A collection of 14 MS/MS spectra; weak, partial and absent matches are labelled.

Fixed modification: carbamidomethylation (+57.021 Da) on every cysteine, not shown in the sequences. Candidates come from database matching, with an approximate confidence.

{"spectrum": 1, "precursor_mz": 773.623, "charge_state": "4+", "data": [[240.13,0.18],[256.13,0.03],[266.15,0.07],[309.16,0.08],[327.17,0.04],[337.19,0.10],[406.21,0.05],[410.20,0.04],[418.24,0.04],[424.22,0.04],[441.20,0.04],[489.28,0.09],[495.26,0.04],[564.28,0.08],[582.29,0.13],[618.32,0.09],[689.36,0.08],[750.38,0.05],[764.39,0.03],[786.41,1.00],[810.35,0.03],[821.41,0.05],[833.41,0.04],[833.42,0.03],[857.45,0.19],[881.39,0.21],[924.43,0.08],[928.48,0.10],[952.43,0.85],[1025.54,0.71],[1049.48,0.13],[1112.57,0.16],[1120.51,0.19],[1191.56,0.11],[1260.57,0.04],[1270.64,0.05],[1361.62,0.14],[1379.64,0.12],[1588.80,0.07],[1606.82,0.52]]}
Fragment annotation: none
Best hit: no reliable match
Observed mass: 3090.463 Da

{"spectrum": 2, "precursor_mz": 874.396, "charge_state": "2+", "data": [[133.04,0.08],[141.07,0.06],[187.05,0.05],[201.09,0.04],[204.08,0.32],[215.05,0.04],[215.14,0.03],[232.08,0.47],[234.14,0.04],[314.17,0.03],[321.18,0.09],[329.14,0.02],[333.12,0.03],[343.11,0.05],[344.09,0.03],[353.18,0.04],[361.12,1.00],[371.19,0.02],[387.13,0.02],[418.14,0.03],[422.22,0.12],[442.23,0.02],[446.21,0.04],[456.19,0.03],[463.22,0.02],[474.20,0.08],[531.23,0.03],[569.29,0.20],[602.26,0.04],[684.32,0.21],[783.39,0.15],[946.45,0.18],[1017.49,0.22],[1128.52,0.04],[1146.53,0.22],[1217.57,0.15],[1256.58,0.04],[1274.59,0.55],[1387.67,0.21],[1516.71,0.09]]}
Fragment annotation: none
Best hit: unidentified
Observed mass: 1746.777 Da

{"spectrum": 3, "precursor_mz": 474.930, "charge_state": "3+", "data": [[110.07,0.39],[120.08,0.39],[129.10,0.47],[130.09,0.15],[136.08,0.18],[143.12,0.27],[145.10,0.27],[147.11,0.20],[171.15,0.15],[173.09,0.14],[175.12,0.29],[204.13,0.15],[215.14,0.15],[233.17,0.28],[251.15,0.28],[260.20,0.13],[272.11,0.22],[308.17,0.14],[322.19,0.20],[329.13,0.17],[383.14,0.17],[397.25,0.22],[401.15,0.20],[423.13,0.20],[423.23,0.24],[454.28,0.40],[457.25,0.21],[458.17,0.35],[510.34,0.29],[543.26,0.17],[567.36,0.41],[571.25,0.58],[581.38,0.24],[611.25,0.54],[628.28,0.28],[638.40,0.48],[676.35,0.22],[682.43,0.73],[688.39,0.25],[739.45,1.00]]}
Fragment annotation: none
Best hit: no confident match
Observed mass: 1421.768 Da

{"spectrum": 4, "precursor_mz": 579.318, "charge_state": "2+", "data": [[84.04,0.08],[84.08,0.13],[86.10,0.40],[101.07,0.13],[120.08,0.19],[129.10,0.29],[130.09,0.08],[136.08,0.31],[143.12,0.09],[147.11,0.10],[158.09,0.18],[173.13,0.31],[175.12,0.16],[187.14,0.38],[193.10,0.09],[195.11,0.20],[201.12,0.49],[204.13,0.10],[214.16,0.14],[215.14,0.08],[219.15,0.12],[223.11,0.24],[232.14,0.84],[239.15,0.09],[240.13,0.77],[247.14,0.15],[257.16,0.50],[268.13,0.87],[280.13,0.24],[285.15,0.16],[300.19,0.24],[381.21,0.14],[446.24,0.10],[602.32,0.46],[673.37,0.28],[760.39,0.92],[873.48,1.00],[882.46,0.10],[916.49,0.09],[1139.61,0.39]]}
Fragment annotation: none
Best hit: no peptide assigned
Observed mass: 1156.621 Da

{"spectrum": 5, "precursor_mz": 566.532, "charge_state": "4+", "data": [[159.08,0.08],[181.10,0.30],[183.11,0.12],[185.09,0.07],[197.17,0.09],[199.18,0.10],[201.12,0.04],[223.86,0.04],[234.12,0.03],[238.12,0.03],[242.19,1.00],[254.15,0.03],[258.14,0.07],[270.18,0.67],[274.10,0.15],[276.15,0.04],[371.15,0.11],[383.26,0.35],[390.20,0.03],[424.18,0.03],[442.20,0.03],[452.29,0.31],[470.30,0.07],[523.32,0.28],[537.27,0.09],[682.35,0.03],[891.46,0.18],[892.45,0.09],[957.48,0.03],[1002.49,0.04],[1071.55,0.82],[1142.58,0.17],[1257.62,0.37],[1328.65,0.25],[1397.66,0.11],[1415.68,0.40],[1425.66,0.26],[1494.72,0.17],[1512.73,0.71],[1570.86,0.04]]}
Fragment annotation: none
Best hit: no confident match
Observed mass: 2262.099 Da

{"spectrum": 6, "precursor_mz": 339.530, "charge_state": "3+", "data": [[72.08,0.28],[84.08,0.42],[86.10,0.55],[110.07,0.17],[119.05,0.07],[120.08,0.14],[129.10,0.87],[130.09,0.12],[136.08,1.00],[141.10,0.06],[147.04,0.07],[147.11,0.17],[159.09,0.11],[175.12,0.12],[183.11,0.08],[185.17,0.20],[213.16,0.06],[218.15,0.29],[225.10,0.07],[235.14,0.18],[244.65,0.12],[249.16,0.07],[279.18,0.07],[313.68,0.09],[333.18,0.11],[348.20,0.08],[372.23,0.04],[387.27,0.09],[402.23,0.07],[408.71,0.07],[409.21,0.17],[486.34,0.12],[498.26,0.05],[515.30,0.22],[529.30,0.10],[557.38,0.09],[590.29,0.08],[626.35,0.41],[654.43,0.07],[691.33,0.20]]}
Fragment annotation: 147.11 y1; 218.15 y2; 333.18 y3; 529.30 y5; 626.35 y6; 313.68 y6^2; 129.10 y1-H2O; 130.09 y1-NH3; 235.14 a2; 409.21 int. PPVD; 72.08 immonium V; 84.08 immonium K-NH3; 136.08 immonium Y
Best hit: YVKPPVDAK
Estimated probability: 0.95
Runners-up: none
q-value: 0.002; Observed mass: 1015.568 Da

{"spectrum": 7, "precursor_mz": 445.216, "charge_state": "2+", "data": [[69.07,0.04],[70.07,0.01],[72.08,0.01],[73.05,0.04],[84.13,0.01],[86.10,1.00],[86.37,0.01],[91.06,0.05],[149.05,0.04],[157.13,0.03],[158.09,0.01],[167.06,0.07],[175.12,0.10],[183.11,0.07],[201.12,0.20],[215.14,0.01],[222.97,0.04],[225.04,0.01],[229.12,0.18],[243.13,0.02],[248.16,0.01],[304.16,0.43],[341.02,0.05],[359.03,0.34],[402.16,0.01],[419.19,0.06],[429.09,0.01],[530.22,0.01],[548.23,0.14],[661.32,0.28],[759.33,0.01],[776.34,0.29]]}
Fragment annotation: 175.12 y1; 304.16 y2; 419.19 y3; 548.23 y4; 661.32 y5; 229.12 b2; 158.09 y1-NH3; 402.16 y3-NH3; 530.22 y4-H2O; 201.12 a2; 215.14 int. EL-CO; 243.13 int. EL; 72.08 immonium V; 86.10 immonium L/I
Best hit: VELEDER
Estimated probability: 0.95
Runners-up: none
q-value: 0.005; Observed mass: 888.417 Da

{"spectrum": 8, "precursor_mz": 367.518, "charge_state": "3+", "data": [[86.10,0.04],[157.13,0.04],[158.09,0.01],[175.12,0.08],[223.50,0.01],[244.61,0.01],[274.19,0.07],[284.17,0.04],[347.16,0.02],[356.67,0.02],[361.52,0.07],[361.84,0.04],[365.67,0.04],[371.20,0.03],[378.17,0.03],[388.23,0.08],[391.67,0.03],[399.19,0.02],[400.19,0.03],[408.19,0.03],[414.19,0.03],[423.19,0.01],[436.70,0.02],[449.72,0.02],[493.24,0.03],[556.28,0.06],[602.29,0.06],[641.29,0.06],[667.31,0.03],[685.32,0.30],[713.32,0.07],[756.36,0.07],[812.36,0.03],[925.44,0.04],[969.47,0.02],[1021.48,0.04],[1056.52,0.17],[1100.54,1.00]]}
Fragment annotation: 175.12 y1; 602.29 y6; 365.67 y7^2; 371.20 b4; 556.28 b6; 158.09 y1-NH3; 713.32 y7-NH3; 356.67 y7-H2O^2; 361.52 prec-H2O^3; 361.84 prec-NH3^3; 1100.54 prec
Best hit: KGGQQGPSADR
Estimated probability: 0.65
Runners-up: something else, probability 0.35
Observed mass: 1099.532 Da

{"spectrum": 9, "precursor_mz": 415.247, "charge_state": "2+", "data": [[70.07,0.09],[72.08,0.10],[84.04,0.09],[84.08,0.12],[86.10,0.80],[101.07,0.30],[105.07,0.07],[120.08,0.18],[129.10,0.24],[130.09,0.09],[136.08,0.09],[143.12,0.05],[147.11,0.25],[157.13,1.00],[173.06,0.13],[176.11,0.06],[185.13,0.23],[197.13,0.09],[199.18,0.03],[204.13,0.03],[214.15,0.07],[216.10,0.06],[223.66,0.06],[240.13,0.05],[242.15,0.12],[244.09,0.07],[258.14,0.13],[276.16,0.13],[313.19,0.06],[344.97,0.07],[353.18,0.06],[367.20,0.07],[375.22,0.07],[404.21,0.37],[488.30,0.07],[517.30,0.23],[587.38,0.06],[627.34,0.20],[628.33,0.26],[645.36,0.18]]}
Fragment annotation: none
Best hit: none found
Observed mass: 828.479 Da

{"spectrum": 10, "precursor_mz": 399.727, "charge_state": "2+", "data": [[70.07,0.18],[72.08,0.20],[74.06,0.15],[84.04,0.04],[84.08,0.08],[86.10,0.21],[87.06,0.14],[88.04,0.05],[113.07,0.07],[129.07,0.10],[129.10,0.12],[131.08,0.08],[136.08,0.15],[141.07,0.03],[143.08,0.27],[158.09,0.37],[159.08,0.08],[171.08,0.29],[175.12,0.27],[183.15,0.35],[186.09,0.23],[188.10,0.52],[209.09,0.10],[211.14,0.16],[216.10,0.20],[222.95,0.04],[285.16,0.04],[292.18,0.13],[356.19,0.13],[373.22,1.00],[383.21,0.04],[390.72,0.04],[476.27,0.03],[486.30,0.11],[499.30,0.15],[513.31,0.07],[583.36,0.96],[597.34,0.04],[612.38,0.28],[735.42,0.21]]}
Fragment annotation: 175.12 y1; 373.22 y3; 486.30 y4; 583.36 y5; 292.18 y5^2; 216.10 b2; 158.09 y1-NH3; 356.19 y3-NH3; 87.06 a1; 188.10 a2; 285.16 a3; 390.72 prec-H2O^2; 183.15 int. PI-CO; 211.14 int. PI; 70.07 immonium P; 74.06 immonium T; 86.10 immonium L/I
Best hit: NTPIPTR
Estimated probability: 0.60
Runners-up: something else, probability 0.40
Observed mass: 797.439 Da

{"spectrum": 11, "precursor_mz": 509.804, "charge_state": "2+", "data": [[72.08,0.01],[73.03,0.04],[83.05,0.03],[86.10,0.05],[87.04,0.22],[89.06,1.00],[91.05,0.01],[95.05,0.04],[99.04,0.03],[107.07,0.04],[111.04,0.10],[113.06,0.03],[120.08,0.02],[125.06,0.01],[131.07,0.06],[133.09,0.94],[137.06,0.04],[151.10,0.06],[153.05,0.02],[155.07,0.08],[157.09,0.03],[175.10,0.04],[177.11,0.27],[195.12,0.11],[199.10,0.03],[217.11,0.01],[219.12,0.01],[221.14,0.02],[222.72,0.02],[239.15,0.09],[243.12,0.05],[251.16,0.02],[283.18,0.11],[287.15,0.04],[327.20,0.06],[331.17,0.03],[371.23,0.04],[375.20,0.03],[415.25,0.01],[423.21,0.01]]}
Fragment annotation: none
Best hit: unassigned
Observed mass: 1017.593 Da

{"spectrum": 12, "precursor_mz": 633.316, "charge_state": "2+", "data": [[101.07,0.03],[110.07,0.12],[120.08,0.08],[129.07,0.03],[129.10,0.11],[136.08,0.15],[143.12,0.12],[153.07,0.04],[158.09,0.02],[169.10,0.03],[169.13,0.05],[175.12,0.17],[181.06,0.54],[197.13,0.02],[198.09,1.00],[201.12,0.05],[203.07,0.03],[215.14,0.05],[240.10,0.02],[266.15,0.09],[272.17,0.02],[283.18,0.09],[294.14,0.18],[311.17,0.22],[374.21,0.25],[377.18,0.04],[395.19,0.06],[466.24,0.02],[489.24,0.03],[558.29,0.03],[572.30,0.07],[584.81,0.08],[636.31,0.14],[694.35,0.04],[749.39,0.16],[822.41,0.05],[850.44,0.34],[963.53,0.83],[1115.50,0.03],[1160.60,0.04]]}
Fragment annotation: none
Best hit: no confident match
Observed mass: 1264.617 Da

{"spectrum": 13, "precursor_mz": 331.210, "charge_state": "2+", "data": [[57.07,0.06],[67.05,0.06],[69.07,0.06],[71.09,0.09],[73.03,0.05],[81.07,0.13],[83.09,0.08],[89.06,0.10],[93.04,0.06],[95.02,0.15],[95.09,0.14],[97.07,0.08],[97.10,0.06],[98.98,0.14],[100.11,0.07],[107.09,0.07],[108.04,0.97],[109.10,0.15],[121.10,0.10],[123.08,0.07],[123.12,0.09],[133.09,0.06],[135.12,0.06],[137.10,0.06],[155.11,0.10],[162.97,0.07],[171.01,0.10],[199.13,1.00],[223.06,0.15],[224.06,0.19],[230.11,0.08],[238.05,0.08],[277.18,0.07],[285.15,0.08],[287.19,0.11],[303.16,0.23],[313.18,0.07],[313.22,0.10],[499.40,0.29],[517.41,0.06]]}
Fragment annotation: none
Best hit: unidentified
Observed mass: 660.405 Da

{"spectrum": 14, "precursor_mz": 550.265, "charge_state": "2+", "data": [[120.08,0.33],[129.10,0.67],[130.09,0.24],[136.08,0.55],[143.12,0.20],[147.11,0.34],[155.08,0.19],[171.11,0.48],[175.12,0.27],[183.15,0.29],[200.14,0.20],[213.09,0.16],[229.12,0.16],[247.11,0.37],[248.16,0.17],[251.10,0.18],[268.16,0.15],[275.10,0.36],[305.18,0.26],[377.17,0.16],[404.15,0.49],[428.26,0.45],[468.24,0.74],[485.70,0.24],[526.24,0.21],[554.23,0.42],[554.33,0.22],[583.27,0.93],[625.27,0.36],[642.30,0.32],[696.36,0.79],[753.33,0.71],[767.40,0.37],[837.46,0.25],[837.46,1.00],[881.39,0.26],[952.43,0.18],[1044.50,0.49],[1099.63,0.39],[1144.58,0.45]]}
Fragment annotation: none
Best hit: not identified
Observed mass: 1098.515 Da

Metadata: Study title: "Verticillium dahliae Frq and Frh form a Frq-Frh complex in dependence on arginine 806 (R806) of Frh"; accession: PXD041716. organism=Verticillium dahliae JR2. Digestion of the proteins employed trypsin. Recorded on Q Exactive HF. Note that fragments of known charge are reported as if singly charged.